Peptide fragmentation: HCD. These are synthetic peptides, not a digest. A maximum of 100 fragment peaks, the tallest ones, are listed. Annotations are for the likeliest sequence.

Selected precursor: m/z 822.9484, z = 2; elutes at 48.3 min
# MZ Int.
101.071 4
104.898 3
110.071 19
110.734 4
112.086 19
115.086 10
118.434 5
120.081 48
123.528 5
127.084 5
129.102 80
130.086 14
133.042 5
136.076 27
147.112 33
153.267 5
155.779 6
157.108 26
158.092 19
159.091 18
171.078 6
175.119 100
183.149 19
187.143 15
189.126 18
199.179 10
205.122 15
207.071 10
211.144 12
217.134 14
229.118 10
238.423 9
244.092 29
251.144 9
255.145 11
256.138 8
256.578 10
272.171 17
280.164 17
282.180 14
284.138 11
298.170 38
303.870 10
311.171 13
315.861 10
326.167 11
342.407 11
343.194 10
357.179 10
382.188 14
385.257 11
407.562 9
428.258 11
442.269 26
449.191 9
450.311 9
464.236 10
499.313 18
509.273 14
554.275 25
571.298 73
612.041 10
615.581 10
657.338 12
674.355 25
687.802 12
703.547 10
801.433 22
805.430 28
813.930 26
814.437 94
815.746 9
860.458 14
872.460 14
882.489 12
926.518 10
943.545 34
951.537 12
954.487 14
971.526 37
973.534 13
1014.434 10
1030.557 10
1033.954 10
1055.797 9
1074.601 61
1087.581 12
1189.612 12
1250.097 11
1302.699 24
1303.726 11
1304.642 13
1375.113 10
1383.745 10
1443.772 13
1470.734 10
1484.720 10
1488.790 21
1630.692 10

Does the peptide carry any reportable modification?
No, nothing to report.

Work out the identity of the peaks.
112.086	immonium R-NH3
157.108	y1-H2O
158.092	y1-NH3
159.091	immonium W
175.119	y1
326.167	b2-NH3
343.194	b2
464.236	y4
554.275	b4-NH3
571.298	b4
657.338	y6-NH3
674.355	y6
813.930	precursor-H2O²⁺
814.437	precursor-NH3²⁺
860.458	y8
872.460	b7
954.487	b8-NH3
971.526	b8
973.534	y9
1074.601	y10
1189.612	y11
1302.699	y12
1488.790	y13

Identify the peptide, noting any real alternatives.
RWLDTLSVPLSMAR (0.99)

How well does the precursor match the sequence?
m/z (calc) = 822.9481; error = +0.3 ppm.